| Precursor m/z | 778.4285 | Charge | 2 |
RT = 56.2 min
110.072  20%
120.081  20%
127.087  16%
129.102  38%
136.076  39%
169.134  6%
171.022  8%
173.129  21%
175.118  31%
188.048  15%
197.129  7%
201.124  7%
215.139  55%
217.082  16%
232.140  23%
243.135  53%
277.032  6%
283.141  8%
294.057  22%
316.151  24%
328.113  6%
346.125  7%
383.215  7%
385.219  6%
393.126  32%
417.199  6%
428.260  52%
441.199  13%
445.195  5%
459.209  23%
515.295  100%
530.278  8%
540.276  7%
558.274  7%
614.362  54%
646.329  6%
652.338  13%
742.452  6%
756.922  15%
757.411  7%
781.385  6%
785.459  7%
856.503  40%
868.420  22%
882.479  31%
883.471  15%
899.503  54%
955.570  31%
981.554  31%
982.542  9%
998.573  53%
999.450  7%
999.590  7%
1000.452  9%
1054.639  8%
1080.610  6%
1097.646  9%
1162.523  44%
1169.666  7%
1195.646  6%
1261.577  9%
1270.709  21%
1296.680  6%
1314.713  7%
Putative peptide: LETDVVNK(carb)VSPVGR, probable
Mods: carbamylation on K8; Molecular formula: C66H114N20O23; Theoretical neutral mass: 1554.8366 Da; Intensity explained: 56%; Backbone bonds with an ion: 10 of 13; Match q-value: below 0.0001; Protein: Uncharacterized protein (DPMN_189342, A0A9D4I9E0); Location: 133-146; Measured neutral mass: 1554.842 Da
Interpreted peaks: 169.134 is int. PV-28 | 175.118 is y(1) | 197.129 is int. PV | 215.139 is a(2) | 217.082 is int. TD | 232.140 is y(2) | 243.135 is b(2) | 316.151 is int. TDV | 328.113 is int. ETD-18 | 346.125 is int. ETD | 385.219 is int. VNK(carb) | 428.260 is y(4) | 441.199 is b(4)-18 | 445.195 is int. ETDV | 459.209 is b(4) | 515.295 is y(5) | 530.278 is a(5) | 558.274 is b(5) | 614.362 is y(6) | 785.459 is y(7) | 882.479 is y(8)-17 | 899.503 is y(8) | 981.554 is y(9)-17 | 998.573 is y(9) | 1080.610 is y(10)-17 | 1097.646 is y(10) | 1195.646 is y(11)-17 | 1296.680 is y(12)-17

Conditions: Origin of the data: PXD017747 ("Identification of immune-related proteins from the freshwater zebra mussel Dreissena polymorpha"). The analysed material came from Dreissena polymorpha. Enzymatic digestion was performed using trypsin. Note that the instrument was Q Exactive HF.